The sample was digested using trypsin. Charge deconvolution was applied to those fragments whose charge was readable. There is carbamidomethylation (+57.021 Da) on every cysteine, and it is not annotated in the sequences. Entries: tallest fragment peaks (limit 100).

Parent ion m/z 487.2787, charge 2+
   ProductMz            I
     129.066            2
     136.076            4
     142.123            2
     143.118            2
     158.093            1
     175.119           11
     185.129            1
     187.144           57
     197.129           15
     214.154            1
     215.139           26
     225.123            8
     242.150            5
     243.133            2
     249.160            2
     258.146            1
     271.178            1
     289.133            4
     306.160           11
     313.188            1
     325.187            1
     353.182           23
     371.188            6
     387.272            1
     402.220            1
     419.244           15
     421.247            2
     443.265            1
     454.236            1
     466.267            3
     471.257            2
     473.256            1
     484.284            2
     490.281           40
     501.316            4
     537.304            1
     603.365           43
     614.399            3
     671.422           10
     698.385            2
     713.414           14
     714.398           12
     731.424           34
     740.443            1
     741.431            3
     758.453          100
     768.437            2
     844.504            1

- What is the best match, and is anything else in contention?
  ELQLAIMR (0.99)

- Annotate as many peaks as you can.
  158.093 -> y1-NH3; 175.119 -> y1; 185.129 -> int. LA; 214.154 -> int. LQ-CO; 215.139 -> a2; 225.123 -> b2-H2O; 242.150 -> int. LQ; 243.133 -> b2; 289.133 -> y2-NH3; 306.160 -> y2; 313.188 -> int. QLA; 353.182 -> b3-H2O; 402.220 -> y3-NH3; 419.244 -> y3; 466.267 -> b4-H2O; 473.256 -> y4-NH3; 490.281 -> y4; 537.304 -> b5-H2O; 603.365 -> y5; 714.398 -> y6-NH3; 731.424 -> y6; 844.504 -> y7

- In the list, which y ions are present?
  y1, y2, y3, y4, y5, y6 and y7.